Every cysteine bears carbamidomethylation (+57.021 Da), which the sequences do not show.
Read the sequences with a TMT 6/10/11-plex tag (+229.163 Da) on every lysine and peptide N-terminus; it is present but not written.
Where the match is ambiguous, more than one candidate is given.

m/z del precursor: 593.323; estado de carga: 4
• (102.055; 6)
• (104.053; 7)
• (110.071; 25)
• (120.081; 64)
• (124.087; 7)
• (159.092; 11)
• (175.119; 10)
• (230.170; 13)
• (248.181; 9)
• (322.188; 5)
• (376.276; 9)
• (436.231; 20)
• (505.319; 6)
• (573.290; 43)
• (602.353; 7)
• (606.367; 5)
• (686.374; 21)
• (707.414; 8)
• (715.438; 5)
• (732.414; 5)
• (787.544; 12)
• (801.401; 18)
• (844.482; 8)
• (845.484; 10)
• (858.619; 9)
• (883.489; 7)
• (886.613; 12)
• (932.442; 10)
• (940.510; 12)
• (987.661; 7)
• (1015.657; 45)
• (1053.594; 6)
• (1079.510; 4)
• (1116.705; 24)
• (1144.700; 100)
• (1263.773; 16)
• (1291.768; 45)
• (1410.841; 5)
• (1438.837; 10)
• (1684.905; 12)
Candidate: KLSVEEFFMDLHNFR
Posterior probability: 99%
Other possibilities: -
Precursor neutral mass: 2369.263 Da | Residues the ladder does not order: K1-S3
Interpreted peaks: {"102.06": "E immonium", "104.05": "M immonium", "110.07": "H immonium", "120.08": "F immonium", "175.12": "y1", "230.17": "tag ion", "322.19": "y2", "436.23": "y3", "573.29": "y4", "686.37": "y5", "787.54": "b3", "801.40": "y6", "858.62": "a4", "886.61": "b4", "932.44": "y7", "987.66": "a5", "1015.66": "b5", "1079.51": "y8", "1116.71": "a6", "1144.70": "b6", "1263.77": "a7", "1291.77": "b7", "1410.84": "a8", "1438.84": "b8", "1684.91": "b10"}

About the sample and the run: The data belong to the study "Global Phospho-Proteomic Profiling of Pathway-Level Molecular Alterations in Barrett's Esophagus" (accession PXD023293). The sample under study is from Homo sapiens. Recorded for this sample: material: esophageal biopsy; multiplexed: Barrett's esophagus, paired adjacent normal and non-Barrett's control biopsies. Protease for the digest: trypsin. Instrument: Q Exactive HF-X. These are deconvoluted peaks, so an ion of higher charge, the precursor included, can appear at its 1+ m/z.